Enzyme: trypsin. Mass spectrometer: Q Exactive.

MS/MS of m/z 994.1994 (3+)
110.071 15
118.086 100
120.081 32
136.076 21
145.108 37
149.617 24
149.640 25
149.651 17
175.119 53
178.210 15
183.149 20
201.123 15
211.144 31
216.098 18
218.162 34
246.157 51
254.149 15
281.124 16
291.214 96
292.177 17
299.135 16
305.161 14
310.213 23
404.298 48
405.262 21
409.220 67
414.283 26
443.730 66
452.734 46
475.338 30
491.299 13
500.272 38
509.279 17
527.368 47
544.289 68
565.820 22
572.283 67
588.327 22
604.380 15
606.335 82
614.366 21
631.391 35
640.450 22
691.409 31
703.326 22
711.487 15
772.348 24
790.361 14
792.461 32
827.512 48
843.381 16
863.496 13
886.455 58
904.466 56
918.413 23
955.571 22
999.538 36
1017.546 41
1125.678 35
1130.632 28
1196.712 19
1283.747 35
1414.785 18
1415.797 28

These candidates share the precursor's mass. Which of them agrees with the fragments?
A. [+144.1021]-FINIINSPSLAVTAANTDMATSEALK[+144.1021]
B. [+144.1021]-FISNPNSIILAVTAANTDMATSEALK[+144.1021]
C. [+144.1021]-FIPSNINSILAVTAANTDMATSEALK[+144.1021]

Select B ([+144.1021]-FISNPNSIILAVTAANTDMATSEALK[+144.1021]).

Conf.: very high
Peak assignments:
m/z 120.081: immonium F
m/z 145.108: tag ion
m/z 281.124: int(SNP-18)
m/z 291.214: y1
m/z 292.177: b1
m/z 299.135: int(SNP)
m/z 404.298: y2
m/z 405.262: b2
m/z 475.338: y3
m/z 588.327: b4-18
m/z 604.380: y4
m/z 606.335: b4
m/z 691.409: y5
m/z 792.461: y6
m/z 863.496: y7
m/z 886.455: b7-18
m/z 904.466: b7
m/z 999.538: b8-18
m/z 1017.546: b8
m/z 1130.632: b9